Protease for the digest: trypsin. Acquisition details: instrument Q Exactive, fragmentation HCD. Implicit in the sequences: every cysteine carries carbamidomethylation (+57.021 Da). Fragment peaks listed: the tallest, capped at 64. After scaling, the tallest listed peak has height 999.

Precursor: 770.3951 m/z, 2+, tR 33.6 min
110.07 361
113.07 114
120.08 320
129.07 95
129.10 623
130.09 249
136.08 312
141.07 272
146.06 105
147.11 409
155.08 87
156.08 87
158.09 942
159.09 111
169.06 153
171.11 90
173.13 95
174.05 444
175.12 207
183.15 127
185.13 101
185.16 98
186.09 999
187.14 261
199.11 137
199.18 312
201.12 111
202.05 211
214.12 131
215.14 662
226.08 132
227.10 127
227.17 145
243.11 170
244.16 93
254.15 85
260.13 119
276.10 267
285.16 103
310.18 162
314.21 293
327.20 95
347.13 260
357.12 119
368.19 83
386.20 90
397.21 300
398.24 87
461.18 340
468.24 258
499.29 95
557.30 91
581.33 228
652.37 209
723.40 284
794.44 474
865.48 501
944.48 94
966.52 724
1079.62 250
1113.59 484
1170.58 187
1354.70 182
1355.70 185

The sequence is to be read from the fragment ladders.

In neutral form, the 2+ precursor at m/z 770.3951 has a mass of 1538.776 Da.

y-ion ladder, read starting at the C-terminus, from H2O plus a proton (19.018):
y1 147.11: +128.09 = K
y2 310.18: +163.07 = Y
y3 397.21: +87.03 = S
y4 468.24: +71.03 = A
y5 581.33: +113.09 = L/I
y6 652.37: +71.04 = A
y7 723.40: +71.03 = A
y8 794.44: +71.04 = A
y9 865.48: +71.04 = A
y10 966.52: +101.04 = T
y11 1079.62: +113.10 = L/I
y13 1354.70: +275.08 = a gap, perhaps M(+15.99) + Q
Last y ion to whole peptide (MH+): 185.08 = a gap, perhaps A + N, or G + Q

b series, N-terminal end first, starting from the mass of a proton (1.007):
b2 186.09: +185.08 = a gap, perhaps A + N, or G + Q
b3 243.11: +57.02 = G
b? 461.18: +218.07 = a gap, perhaps A + M(+15.99), or M + S

Reading, N- to C-terminus: [185.08 Da]G[218.07 Da]LTAAAALASYK (unresolved stretches are given as masses). Each L may be isoleucine.

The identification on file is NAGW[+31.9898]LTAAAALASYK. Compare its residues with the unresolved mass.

185.08 = NA (calculated 185.080)
218.07 = W[+31.9898] (calculated 218.069)
Its calculated mass is 1538.773 Da, and the precursor gives 1538.776.

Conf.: fairly high
Interpreted peaks: b(2) 186.09, a(2) 158.09, y(10) 966.52, internal-LT 215.14, y(1)-H2O 129.10, y(9) 865.48, y(8) 794.44, y(1) 147.11, b(4) 461.18, Imm-Y 136.08, y(3) 397.21, y(7) 723.40, internal-GW[+31.9898] 276.10, internal-LT-CO 187.14, internal-AGW[+31.9898] 347.13, y(4) 468.24, y(11) 1079.62, y(1)-NH3 130.09, y(5) 581.33, y(6) 652.37, y(13) iso1 1355.70, y(13) 1354.70, b(3) 243.11, y(2) 310.18, b(2)-NH3 169.06, b(3)-NH3 226.08, internal-AAA 214.12, Imm-W 159.09, internal-AAAA 285.16, internal-AL 185.13, internal-AG 129.07, internal-AAAL 327.20